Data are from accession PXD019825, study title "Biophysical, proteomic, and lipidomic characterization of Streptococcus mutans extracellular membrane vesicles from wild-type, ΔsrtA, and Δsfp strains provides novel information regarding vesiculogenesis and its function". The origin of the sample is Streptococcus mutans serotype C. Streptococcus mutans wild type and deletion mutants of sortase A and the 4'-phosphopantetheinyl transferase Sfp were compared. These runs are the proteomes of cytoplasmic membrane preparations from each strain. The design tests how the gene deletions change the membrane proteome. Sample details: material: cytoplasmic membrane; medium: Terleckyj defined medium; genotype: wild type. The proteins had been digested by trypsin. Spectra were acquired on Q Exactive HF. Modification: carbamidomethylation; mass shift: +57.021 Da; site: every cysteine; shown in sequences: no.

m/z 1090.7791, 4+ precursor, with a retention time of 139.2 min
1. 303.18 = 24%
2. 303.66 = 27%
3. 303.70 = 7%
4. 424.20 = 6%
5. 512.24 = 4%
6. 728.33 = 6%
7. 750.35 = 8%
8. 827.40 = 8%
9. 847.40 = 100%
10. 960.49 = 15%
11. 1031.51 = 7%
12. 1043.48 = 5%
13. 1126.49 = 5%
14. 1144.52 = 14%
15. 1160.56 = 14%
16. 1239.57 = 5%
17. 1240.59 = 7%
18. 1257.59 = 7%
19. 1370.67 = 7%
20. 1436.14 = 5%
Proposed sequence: HVFSEQVTDTILDEATVQADLNSHAFFAIEALPGQFDQR
Reliability: 90%
Molecular formula: C194H291N51O64
Monoisotopic mass: 4359.1084 Da
Error: -4.8 ppm
Explained intensity: 84%
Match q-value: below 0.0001
Source protein: Phosphoribosylformylglycinamidine synthase, (FGAM synthase) (purL, Q8DWL5)
Residues: 58-96
Fragment assignments: 847.40: y7, 303.18: y2, 960.49: y8, 1160.56: y10, 1144.52: b10, 827.40: b7, 750.35: y6, 1257.59: b11, 1031.51: y9, 1370.67: b12, 1240.59: b11-NH3, 728.33: b6, 424.20: y7²⁺, 1043.48: b9, 1126.49: b10-H2O, 1239.57: b11-H2O